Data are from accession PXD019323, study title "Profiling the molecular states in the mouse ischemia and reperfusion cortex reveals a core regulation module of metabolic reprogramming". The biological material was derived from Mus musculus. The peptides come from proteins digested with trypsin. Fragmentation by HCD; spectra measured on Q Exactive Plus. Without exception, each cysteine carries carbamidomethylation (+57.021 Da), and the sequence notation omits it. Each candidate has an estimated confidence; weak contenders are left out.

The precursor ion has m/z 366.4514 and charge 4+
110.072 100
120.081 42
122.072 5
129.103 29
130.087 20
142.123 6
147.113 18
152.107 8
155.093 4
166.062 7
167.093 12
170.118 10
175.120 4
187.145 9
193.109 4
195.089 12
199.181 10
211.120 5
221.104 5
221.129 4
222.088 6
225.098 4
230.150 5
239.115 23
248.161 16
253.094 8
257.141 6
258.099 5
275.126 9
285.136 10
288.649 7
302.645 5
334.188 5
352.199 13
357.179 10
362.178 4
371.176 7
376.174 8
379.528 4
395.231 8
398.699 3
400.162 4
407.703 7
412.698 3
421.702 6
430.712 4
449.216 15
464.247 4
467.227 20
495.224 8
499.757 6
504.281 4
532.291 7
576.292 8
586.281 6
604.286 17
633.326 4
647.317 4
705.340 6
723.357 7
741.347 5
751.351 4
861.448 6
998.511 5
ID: LLTHHK[+86.0368]DHFTK
Estimated confidence: 90%
Modifications: hydroxyisobutyrylation on K6
Mass error: +2.5 ppm
Explained intensity: 54%
From protein: T-complex protein 1 subunit beta (Cct2, P80314)
Position in protein: 171-181
Species: Mus musculus
Observed mass: 1461.776 Da
Stretches of unproven order: L1-H4
Labelled peaks: 110.07 [H immonium], 120.08 [F immonium], 129.10 [y(1)-H2O+], 130.09 [y(1)-NH3+], 147.11 [y(1)+], 199.18 [a(2)+], 230.15 [y(2)-H2O+], 248.16 [y(2)+], 334.19 [LTH-H2O internal], 352.20 [LTH internal], 376.17 [THH internal], 395.23 [y(3)+], 400.16 [DHF internal], 467.23 [HK[+86.0368]D internal], 499.76 [y(7)++], 532.29 [y(4)+], 604.29 [HHK[+86.0368]D internal], 647.32 [y(5)+], 861.45 [y(6)+], 998.51 [y(7)+]